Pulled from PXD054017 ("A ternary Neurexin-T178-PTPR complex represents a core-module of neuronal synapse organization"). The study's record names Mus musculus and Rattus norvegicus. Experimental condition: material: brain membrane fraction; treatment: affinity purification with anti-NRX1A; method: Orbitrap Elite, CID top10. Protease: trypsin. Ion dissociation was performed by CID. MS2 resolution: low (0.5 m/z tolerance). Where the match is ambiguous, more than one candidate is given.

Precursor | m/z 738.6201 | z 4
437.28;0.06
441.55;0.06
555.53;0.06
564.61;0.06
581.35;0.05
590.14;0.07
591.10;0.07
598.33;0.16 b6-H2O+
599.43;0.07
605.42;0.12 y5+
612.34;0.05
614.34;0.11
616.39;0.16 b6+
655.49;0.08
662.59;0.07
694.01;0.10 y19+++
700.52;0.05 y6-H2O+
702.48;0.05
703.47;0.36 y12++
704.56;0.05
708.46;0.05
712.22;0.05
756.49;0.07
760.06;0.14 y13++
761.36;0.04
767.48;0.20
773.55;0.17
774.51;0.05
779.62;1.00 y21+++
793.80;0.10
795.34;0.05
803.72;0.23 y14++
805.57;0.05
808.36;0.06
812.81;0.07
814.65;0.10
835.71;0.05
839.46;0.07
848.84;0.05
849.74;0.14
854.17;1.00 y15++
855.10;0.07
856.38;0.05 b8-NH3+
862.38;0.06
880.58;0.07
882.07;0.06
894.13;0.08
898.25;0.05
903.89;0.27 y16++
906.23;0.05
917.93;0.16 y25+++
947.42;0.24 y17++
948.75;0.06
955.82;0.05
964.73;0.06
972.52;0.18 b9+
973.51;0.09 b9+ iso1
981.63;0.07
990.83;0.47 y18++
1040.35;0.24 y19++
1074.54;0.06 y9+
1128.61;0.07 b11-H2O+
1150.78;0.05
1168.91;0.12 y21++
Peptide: NSAETLPC[+57.0215]VSSVTSLMSLAWVLASYHK
Conf.: confident, 99%
Modified residues: carbamidomethylation on C8
Chemical formula: C130H207N33O41S2
Mass error: -1.9 ppm
Explained intensity: 64%
Bond coverage: 12 of 26
Residues the ladder does not order: N1-S2, A3-L6, P7-C8, M16-L18, A19-L22, A23-K27